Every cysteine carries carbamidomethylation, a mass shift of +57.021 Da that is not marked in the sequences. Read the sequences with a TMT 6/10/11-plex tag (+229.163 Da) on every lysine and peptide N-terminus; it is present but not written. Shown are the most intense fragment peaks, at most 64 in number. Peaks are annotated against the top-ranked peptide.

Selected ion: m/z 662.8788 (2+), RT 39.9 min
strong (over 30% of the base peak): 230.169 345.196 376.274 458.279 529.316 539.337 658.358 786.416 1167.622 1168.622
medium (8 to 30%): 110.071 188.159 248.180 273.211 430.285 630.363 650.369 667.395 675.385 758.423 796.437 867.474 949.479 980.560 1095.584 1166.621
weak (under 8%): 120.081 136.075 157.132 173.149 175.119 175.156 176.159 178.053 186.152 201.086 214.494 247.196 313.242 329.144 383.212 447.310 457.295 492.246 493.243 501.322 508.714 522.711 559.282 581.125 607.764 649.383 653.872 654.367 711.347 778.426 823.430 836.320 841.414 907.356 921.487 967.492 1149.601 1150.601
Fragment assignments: y1+ +K 376.274; y2+ +Y 539.337; y3+ +Q 667.395; y4+ +E 796.437; y5+ +A 867.474; y6+ +I 980.560; b1+ +D 345.196; b2+ +I 458.279; b3+ +A 529.316; b4+ +E 658.358; b5+ +Q 786.416; b6+ +Y 949.479; y3-H2O+ 649.383; y3-NH3+ 650.369; y4-H2O+ 778.426; a2+ 430.285; a3+ 501.322; a4+ 630.363; a5+ 758.423; a6+ 921.487; parent-H2O++ 653.872; parent-NH3++ 654.367; AE internal 201.086; AEQ internal 329.144; Y immonium 136.075; tag ion 230.169
Sequences that fit:
1) DIAEQYK, probability 99%
PTMs: only the fixed ones | Theoretical neutral mass: 1323.7440 Da | Explained intensity: 70% | Cleavages seen: 6 of 6 | Precursor neutral mass: 1323.743 Da | Residues whose order the peaks leave open: none

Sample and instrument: Protein cleavage by trypsin.